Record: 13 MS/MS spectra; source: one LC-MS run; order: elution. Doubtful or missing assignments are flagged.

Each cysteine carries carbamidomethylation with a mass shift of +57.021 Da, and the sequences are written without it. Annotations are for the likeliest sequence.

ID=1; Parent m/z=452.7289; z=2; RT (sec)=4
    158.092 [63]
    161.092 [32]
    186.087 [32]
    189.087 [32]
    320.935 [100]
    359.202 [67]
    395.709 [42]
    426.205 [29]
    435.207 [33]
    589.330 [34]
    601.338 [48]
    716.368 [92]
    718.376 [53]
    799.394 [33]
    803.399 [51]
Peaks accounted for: 359.202 (y3 +SPR), 601.338 (y4 +K[GG]), 716.368 (y5 +D), 803.399 (y6 +S), 189.087 (b2 +TS), 158.092 (y1-NH3), 161.092 (a2)
Proposed peptide: TSDK[GG]SPR [0.99]
Calculated mass: 903.4410 Da; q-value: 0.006; Taxon: Mus musculus

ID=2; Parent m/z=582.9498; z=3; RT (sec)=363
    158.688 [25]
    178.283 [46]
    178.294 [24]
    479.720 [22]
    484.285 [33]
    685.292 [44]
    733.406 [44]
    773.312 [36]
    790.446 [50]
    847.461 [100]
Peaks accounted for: 733.406 (y6), 790.446 (y7 +G), 847.461 (y8 +G), 685.292 (b7)
Proposed peptide: ASSHSSQSQGGGSVTK[GG]K [0.85]
Calculated mass: 1745.8293 Da; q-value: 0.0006; Taxon: Mus musculus

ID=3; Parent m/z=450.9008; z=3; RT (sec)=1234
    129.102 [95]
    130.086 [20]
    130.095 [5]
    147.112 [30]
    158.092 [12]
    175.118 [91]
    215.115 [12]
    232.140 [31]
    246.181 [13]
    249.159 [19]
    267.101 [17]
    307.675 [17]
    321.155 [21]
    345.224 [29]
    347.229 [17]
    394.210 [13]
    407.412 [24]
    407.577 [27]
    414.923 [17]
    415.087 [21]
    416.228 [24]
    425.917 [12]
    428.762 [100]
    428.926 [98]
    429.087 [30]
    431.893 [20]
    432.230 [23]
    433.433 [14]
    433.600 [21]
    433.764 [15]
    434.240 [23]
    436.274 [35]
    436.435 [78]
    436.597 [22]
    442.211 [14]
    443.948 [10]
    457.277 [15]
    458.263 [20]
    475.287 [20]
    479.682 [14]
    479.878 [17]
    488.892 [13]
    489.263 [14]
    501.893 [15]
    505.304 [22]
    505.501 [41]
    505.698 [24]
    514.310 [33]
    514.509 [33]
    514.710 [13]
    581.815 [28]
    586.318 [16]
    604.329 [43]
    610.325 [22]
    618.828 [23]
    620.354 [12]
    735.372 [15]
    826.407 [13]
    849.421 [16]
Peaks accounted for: 147.112 (y1 +K), 246.181 (y2 +V), 347.229 (y3 +T), 475.287 (y4 +Q), 604.329 (y5 +E), 735.372 (y6 +M), 849.421 (y7 +N), 489.263 (y8++ +K), 610.325 (y9++ +K[GG]), 129.102 (y1-H2O), 130.086 (y1-NH3), 457.277 (y4-H2O), 458.263 (y4-NH3), 586.318 (y5-H2O)
Proposed peptide: MK[GG]KNMEQTVK [0.75] or MKK[GG]NMEQTVK [0.25]

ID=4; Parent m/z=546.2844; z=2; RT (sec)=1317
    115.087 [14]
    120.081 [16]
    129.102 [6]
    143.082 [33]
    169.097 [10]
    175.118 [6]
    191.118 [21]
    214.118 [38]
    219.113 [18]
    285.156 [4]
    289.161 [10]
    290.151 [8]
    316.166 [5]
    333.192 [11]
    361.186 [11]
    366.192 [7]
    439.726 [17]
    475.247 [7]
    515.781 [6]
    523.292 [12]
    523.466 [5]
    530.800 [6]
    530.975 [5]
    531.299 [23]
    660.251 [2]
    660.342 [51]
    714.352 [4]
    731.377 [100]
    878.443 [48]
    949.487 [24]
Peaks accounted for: 175.118 (y1 +R), 289.161 (y2 +N), 531.299 (y3 +K[GG]), 660.342 (y4 +E), 731.377 (y5 +A), 366.192 (y5++), 878.443 (y6 +F), 439.726 (y6++), 949.487 (y7 +A), 475.247 (y7++), 143.082 (b2 +AA), 214.118 (b3 +A), 361.186 (b4 +F), 714.352 (y5-NH3), 115.087 (a2), 333.192 (a4), 191.118 (int(AF-CO)), 219.113 (int(AF)), 290.151 (int(AAF)), 120.081 (imm F)
Proposed peptide: AAAFAEK[GG]NR [0.99]
Calculated mass: 1090.5520 Da; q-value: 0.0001; Taxon: Mus musculus

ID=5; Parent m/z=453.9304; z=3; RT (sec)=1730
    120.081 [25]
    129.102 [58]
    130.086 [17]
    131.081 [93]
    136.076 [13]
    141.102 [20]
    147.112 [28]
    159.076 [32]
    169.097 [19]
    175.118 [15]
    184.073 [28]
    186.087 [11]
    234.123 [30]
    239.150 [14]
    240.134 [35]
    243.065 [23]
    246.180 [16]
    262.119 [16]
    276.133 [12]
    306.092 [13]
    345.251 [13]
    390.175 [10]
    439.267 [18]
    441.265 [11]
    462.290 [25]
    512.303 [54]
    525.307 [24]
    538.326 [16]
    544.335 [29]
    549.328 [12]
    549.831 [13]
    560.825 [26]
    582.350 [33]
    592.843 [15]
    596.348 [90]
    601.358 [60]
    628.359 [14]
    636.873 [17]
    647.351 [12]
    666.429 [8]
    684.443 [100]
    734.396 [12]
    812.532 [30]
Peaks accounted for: 147.112 (y1 +K), 246.180 (y2 +V), 345.251 (y3 +V), 684.443 (y5 +PK[GG]), 812.532 (y6 +K), 544.335 (y8++ +FQ), 601.358 (y9++ +N), 636.873 (y10++ +A), 159.076 (b2 +SA), 129.102 (y1-H2O), 130.086 (y1-NH3), 462.290 (y7-NH3++), 592.843 (y9-NH3++), 628.359 (y10-NH3++), 131.081 (a2), 186.087 (int(AN)), 234.123 (int(NF-CO)), 262.119 (int(NF)), 276.133 (int(FQ)), 390.175 (int(NFQ)), 439.267 (int(PK[GG]V)), 596.348 (int(QKPK[GG])), 120.081 (imm F)
Proposed peptide: SANFQKPK[GG]VVK [0.99]
Calculated mass: 1358.7670 Da; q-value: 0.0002; Taxon: Mus musculus

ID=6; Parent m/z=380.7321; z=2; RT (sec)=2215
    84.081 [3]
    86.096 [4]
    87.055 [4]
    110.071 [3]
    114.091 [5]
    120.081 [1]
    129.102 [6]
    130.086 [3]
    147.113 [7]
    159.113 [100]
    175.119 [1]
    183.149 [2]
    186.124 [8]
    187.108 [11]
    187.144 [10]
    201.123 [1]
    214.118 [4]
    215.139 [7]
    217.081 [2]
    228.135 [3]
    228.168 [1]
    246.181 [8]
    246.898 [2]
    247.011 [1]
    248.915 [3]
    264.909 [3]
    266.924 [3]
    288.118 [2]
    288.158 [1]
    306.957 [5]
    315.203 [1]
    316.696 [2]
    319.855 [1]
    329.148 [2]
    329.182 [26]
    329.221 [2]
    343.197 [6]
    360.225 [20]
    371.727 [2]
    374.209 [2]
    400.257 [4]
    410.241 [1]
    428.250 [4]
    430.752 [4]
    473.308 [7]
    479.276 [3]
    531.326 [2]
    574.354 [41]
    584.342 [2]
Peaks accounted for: 147.113 (y1 +K), 246.181 (y2 +V), 360.225 (y3 +N), 473.308 (y4 +I), 574.354 (y5 +T), 187.108 (b2 +SV), 288.158 (b3 +T), 129.102 (y1-H2O), 130.086 (y1-NH3), 228.168 (y2-H2O), 343.197 (y3-NH3), 159.113 (a2), 371.727 (p-H2O++), 186.124 (int(NV-CO)), 187.144 (int(TI-CO)), 201.123 (int(VT)), 214.118 (int(NV)), 215.139 (int(TI)), 228.135 (int(IN)), 329.182 (int(TIN)), 428.250 (int(VTIN)), 84.081 (imm K-NH3), 86.096 (imm L/I), 87.055 (imm N)
Proposed peptide: SVTINVK [0.99]
Calculated mass: 759.4491 Da; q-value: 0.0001; Taxon: Mus musculus

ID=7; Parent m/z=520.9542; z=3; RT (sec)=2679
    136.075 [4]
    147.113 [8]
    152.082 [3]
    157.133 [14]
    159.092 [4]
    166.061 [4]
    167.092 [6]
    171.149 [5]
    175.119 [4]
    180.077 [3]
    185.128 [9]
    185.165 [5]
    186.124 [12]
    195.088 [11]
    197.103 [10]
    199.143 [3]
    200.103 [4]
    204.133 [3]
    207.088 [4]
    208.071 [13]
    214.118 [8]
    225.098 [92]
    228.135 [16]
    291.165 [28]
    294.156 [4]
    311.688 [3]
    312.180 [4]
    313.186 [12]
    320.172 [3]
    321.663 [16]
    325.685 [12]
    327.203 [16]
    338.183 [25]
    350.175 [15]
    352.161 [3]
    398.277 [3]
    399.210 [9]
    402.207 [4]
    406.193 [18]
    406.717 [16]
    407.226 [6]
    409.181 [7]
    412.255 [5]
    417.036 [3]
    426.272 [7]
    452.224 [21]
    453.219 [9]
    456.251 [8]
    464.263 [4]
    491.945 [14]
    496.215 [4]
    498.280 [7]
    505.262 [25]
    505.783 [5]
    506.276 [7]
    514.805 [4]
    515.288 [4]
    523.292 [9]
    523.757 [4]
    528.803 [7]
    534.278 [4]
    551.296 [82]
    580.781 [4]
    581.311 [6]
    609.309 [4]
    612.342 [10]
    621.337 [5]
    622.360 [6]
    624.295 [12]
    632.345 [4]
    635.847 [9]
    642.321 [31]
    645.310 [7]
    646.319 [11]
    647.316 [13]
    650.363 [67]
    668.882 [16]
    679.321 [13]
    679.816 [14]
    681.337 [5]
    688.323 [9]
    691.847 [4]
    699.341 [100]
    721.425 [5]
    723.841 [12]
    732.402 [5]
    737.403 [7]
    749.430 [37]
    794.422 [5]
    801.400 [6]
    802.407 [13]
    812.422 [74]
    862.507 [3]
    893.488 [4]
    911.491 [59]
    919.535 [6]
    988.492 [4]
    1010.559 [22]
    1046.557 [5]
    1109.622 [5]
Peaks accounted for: none
Proposed peptide: no peptide assigned
Part of the spectrum fits: LAQSNGWGVM[Oxidation]VSHR (3+, m/z 519.93): 175.119 (y1), 185.128 (b2), 312.180 (y2), 313.186 (b3), 399.210 (y3), 498.280 (y4), 645.310 (y5), 801.400 (y7)

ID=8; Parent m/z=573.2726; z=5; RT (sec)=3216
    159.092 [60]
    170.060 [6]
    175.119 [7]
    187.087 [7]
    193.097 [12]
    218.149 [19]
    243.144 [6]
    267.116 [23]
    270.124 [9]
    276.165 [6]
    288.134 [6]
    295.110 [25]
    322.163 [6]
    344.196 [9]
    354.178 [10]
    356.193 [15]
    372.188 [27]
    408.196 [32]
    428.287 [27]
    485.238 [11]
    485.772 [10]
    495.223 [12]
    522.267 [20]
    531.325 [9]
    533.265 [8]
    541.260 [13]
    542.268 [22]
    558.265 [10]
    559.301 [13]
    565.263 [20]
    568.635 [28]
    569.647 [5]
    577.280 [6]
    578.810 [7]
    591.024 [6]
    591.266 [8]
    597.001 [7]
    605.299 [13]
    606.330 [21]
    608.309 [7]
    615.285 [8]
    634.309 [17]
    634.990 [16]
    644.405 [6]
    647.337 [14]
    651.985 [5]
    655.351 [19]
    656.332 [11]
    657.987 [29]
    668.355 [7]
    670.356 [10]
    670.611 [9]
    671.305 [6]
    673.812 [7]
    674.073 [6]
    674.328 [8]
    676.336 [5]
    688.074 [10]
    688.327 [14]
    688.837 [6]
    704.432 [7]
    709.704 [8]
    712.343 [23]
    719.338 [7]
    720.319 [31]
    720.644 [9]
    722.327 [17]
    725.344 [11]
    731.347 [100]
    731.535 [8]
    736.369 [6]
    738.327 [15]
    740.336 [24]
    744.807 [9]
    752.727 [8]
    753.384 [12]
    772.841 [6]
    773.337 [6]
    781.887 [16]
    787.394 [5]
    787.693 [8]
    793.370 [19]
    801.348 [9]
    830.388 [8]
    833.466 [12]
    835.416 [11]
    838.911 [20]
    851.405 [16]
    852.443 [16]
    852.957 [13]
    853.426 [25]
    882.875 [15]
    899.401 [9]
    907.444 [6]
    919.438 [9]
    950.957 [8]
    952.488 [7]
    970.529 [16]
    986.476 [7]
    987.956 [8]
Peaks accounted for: 218.149 (y2 +AK), 428.287 (y4 +PI), 704.432 (y6 +LY), 833.466 (y7 +E), 970.529 (y8 +H), 485.772 (y8++), 578.810 (y9++ +W), 647.337 (y10++ +H), 753.384 (y12++ +PD), 781.887 (y13++ +G), 838.911 (y14++ +N), 907.444 (y15++ +H), 605.299 (y15+++), 950.957 (y16++ +S), 634.309 (y16+++), 986.476 (y17++ +A), 657.987 (y17+++), 712.343 (y18+++ +Y), 731.347 (y19+++ +G), 793.370 (y20+++ +W), 356.193 (b2 +[Acetyl]-AK[GG]), 485.238 (b3 +E), 671.305 (b4 +W), 720.319 (b17+++), 830.388 (y14-NH3++), 558.265 (int(K[GG]EW)), 615.285 (int(K[GG]EWG)), 159.092 (imm W)
Proposed peptide: [Acetyl]-AK[GG]EWGYASHNGPDHWHELYPIAK [0.99]
Calculated mass: 2861.3310 Da; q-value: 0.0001; Taxon: Mus musculus

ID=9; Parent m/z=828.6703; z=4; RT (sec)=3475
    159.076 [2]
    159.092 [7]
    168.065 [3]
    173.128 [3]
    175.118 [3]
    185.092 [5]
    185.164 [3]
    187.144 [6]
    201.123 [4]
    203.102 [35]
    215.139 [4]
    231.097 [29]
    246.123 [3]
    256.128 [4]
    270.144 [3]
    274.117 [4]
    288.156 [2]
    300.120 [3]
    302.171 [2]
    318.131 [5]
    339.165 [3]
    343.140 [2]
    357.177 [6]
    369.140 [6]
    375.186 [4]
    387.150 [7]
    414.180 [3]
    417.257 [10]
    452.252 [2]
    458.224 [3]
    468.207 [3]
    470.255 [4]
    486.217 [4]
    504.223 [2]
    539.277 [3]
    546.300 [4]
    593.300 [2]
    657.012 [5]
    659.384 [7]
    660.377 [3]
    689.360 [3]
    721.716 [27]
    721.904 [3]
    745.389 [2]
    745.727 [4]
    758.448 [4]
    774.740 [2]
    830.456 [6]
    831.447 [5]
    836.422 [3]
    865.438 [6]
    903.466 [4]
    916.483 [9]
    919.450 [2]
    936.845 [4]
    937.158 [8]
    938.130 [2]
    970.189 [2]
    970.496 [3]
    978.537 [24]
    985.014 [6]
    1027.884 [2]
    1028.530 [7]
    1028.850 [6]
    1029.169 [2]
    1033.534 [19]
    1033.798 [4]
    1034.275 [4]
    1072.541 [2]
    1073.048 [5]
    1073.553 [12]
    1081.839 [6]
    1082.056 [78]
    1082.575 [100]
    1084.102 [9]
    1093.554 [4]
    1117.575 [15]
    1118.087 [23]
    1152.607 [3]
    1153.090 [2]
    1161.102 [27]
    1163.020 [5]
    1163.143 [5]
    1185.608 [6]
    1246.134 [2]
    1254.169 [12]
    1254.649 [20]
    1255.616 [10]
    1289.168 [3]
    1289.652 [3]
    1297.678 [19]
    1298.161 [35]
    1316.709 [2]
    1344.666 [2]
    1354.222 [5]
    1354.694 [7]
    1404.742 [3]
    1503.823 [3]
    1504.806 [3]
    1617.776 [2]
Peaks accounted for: 175.118 (y1 +R), 417.257 (y2 +K[GG]), 546.300 (y3 +E), 659.384 (y4 +L), 758.448 (y5 +V), 978.537 (y7 +GY), 1093.554 (y8 +D), 1503.823 (y12), 830.456 (y13++ +R), 916.483 (y15++ +GD), 985.014 (y16++ +H), 657.012 (y16+++), 1033.534 (y17++ +P), 689.360 (y17+++), 1082.056 (y18++ +P), 721.716 (y18+++), 1117.575 (y19++ +A), 745.389 (y19+++), 1161.102 (y20++ +S), 836.422 (y21+++ +W), 1297.678 (y22++ +S), 865.438 (y22+++), 1354.222 (y23++ +L), 1404.742 (y24++ +T), 231.097 (b2 +TE), 318.131 (b3 +S), 504.223 (b5 +SV), 452.252 (y6-H2O++), 1073.048 (y18-H2O++), 1073.553 (y18-NH3++), 1152.607 (y20-NH3++), 1289.168 (y22-NH3++), 300.120 (b3-H2O), 387.150 (b4-H2O), 486.217 (b5-H2O), 203.102 (a2), 159.076 (int(SA)), 173.128 (int(VT-CO)), 187.144 (int(TL-CO)), 201.123 (int(VT)), 215.139 (int(TL)), 246.123 (int(SW-CO)), 256.128 (int(SAP)), 270.144 (int(SVT-H2O)), 274.117 (int(SW)), 288.156 (int(SVT)), 302.171 (int(TLS)), 375.186 (int(SSVT)), 159.092 (imm W), 745.727 (y19+++ isotope)
Proposed peptide: TESSVTLSWSAPPHGDRPVTIDGYVLEK[GG]R [0.99]
Calculated mass: 3310.6582 Da; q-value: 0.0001; Taxon: Mus musculus

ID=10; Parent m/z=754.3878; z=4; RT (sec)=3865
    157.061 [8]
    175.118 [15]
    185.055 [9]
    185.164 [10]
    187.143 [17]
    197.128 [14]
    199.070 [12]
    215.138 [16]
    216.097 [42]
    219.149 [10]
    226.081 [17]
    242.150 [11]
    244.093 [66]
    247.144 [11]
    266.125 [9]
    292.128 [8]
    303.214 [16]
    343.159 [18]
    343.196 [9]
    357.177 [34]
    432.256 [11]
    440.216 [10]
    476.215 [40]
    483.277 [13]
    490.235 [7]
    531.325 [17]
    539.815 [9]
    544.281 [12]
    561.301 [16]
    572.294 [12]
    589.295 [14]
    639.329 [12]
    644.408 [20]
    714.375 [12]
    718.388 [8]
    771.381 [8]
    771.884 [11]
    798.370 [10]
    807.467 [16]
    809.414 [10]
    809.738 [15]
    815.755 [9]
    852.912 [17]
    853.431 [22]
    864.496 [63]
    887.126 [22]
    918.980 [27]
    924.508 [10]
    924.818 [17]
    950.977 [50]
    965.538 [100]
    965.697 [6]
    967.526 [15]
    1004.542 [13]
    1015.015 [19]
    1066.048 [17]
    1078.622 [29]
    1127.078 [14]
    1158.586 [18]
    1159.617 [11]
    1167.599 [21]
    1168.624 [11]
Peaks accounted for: 175.118 (y1 +R), 303.214 (y2 +K), 432.256 (y3 +E), 531.325 (y4 +V), 644.408 (y5 +I), 807.467 (y6 +Y), 864.496 (y7 +G), 965.538 (y8 +T), 483.277 (y8++), 1078.622 (y9 +I), 539.815 (y9++), 771.381 (y14++), 852.912 (y15++ +Y), 950.977 (y17++ +PV), 1015.015 (y18++ +K), 1158.586 (y20++ +WT), 244.093 (b2 +NE), 357.177 (b3 +I), 918.980 (y17-CH4SO++), 226.081 (b2-H2O), 440.216 (b4-H2O), 216.097 (a2), 187.143 (int(IT-CO)), 197.128 (int(PV)), 215.138 (int(IT)), 242.150 (int(LQ)), 343.196 (int(TLQ)), 771.884 (y14++ isotope)
Proposed peptide: NEITLQWTKPVYDGGSM[Oxidation]ITGYIVEKR [0.99]
Calculated mass: 3013.5219 Da; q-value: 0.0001; Taxon: Mus musculus

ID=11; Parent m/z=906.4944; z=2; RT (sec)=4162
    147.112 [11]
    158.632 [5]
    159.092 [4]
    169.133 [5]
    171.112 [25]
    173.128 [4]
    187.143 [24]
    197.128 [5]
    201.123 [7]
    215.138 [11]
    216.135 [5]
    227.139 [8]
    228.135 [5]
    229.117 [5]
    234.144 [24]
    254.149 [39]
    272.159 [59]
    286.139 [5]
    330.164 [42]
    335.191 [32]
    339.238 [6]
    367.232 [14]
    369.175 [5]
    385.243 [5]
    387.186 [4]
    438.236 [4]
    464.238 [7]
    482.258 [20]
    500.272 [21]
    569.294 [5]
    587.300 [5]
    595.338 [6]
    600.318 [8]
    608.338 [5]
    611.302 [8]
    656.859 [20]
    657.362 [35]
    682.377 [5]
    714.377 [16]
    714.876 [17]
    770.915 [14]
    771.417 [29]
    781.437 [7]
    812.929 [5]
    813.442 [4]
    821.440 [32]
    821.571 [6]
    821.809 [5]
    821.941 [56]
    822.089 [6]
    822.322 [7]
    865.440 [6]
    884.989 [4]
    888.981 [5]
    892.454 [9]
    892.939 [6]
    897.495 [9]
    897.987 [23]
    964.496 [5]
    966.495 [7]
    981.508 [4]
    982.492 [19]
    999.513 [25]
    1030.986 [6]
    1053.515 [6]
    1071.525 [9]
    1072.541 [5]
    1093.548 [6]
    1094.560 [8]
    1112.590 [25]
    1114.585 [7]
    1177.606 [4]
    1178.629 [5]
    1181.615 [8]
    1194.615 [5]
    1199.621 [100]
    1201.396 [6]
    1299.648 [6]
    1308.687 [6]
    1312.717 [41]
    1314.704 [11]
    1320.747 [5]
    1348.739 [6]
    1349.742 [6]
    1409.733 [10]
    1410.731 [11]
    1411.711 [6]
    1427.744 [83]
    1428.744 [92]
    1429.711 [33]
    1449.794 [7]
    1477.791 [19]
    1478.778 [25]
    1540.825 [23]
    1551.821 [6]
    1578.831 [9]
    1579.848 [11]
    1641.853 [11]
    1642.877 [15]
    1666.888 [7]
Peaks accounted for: 147.112 (y1 +K), 1312.717 (y9), 656.859 (y9++), 1427.744 (y10 +D), 714.377 (y10++), 1540.825 (y11 +L), 770.915 (y11++), 1641.853 (y12 +T), 821.440 (y12++), 171.112 (b2 +AV), 272.159 (b3 +T), 385.243 (b4 +L), 500.272 (b5 +D), 1409.733 (y10-H2O), 1410.731 (y10-NH3), 812.929 (y12-NH3++), 254.149 (b3-H2O), 367.232 (b4-H2O), 482.258 (b5-H2O), 897.495 (p-H2O++), 897.987 (p-NH3++), 330.164 (int(TLD)), 714.876 (y10++ isotope), 821.941 (y12++ isotope), 1428.744 (y10 isotope)
Proposed peptide: AVTLDK[GG]DAYYRRVK [0.85] or AVTLDKDAYYRRVK[GG] [0.05]
Calculated mass: 1810.9690 Da; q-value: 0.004

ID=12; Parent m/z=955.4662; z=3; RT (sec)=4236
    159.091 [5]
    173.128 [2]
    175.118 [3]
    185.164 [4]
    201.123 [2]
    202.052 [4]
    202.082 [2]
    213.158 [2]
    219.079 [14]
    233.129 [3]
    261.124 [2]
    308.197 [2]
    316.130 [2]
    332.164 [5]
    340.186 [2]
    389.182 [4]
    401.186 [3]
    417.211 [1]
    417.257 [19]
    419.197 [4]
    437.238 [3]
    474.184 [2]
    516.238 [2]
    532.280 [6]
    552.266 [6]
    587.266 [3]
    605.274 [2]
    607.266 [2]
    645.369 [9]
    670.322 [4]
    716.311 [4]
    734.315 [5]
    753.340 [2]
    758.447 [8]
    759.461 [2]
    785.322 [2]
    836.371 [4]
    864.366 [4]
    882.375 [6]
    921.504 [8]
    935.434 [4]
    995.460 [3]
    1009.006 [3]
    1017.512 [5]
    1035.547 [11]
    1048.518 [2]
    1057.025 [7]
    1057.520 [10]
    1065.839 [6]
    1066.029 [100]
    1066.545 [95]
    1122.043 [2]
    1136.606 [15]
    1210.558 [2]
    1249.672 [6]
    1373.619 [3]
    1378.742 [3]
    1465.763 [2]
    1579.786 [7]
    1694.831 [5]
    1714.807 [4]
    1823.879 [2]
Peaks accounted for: 175.118 (y1 +R), 417.257 (y2 +K[GG]), 532.280 (y3 +D), 645.369 (y4 +I), 758.447 (y5 +I), 921.504 (y6 +Y), 1035.547 (y7 +N), 1136.606 (y8 +T), 1249.672 (y9 +I), 1378.742 (y10 +E), 1465.763 (y11 +S), 1579.786 (y13 +GG), 1694.831 (y14 +D), 1823.879 (y15 +E), 1017.512 (y17++ +PL), 1066.029 (y18++ +P), 219.079 (b2 +AM[Oxidation]), 332.164 (b3 +L), 419.197 (b4 +S), 605.274 (b5 +W), 734.315 (b6 +E), 1009.006 (y17-NH3++), 1057.025 (y18-H2O++), 1057.520 (y18-NH3++), 1122.043 (y19-NH3++), 401.186 (b4-H2O), 587.266 (b5-H2O), 670.322 (b6-CH4SO), 716.311 (b6-H2O), 173.128 (int(LS-CO)), 201.123 (int(LS)), 202.082 (int(GGS)), 261.124 (int(M[Oxidation]L)), 308.197 (int(PPL)), 316.130 (int(WE)), 340.186 (int(PLE)), 437.238 (int(EPPL)), 552.266 (int(PPLED)), 159.091 (imm W)
Proposed peptide: AM[Oxidation]LSWEPPLEDGGSEITNYIIDK[GG]R [0.99]
Calculated mass: 2863.3698 Da; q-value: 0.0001; Taxon: Mus musculus

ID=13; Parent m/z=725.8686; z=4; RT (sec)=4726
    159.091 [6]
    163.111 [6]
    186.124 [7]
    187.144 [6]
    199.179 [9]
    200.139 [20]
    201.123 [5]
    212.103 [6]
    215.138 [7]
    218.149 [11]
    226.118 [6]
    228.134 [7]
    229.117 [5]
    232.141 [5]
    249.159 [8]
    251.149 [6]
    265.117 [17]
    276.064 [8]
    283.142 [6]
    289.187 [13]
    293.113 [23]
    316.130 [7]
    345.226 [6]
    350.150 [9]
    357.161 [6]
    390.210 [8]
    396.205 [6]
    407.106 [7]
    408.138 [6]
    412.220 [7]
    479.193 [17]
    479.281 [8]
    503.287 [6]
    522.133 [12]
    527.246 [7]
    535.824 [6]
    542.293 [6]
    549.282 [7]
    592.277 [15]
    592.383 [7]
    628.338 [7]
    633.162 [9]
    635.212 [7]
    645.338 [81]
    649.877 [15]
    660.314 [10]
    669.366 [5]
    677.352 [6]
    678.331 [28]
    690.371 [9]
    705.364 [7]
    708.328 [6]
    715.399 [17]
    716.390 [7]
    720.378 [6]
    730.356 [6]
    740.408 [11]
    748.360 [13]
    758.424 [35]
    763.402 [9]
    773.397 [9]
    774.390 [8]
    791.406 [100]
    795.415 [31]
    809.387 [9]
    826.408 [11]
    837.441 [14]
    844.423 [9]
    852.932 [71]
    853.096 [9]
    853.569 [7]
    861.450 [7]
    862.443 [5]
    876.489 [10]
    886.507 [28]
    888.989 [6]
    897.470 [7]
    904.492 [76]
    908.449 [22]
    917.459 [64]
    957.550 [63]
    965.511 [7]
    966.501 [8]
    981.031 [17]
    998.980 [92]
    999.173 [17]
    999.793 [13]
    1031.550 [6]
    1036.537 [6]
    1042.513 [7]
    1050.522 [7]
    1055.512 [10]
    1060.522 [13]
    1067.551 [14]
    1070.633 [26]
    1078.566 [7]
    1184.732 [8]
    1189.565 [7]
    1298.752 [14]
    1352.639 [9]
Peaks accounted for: 218.149 (y2 +AK), 289.187 (y3 +A), 645.338 (y6 +PCV), 758.424 (y7 +L), 886.507 (y8 +K), 957.550 (y9 +A), 479.281 (y9++), 1070.633 (y10 +I), 535.824 (y10++), 1298.752 (y12 +DL), 649.877 (y12++), 715.399 (y13++ +M), 795.415 (y14++ +C), 852.932 (y15++ +D), 917.459 (y16++ +E), 998.980 (y17++ +Y), 1055.512 (y18++ +I), 200.139 (b2 +AK), 549.282 (b4 +YW), 678.331 (b5 +E), 791.406 (b6 +L), 396.205 (b6++), 904.492 (b7 +I), 1067.551 (b8 +Y), 201.123 (y2-NH3), 844.423 (y15-NH3++), 908.449 (y16-H2O++), 660.314 (b5-H2O), 773.397 (b6-H2O), 774.390 (b6-NH3), 1050.522 (b8-NH3), 229.117 (int(DL)), 265.117 (int(YE-CO)), 276.064 (int(DC)), 293.113 (int(YE)), 316.130 (int(WE)), 350.150 (int(YW)), 357.161 (int(PCV)), 407.106 (int(DCM)), 408.138 (int(YED)), 479.193 (int(YWE)), 522.133 (int(DCMD)), 592.277 (int(YWEL)), 159.091 (imm W)
Proposed peptide: AKYWELIYEDCMDLIAKLPCVAAK [0.99]
Calculated mass: 2899.4322 Da; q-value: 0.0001; Taxon: Mus musculus

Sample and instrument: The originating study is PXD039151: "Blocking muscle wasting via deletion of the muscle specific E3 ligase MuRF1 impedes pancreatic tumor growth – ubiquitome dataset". The sample under study is from Mus musculus. The study asks whether the muscle-specific E3 ubiquitin ligase MuRF1 is required for muscle wasting caused by pancreatic cancer. Wild-type and MuRF1 knockout mice received orthotopic KPC pancreatic tumor cells or saline (sham), and tibialis anterior muscles were collected over tumor progression. This dataset covers the ubiquitinome, measured on pooled muscle samples per group. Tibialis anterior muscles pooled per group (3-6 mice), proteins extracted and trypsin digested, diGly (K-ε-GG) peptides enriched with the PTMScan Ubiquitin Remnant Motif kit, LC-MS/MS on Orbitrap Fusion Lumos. Recorded for this sample: material: tibialis anterior muscle (pooled); extract: diGly (K-ε-GG) ubiquitin remnant peptide enrichment. The enzyme used for digestion was trypsin. Data were collected with HCD fragmentation on Orbitrap Fusion Lumos.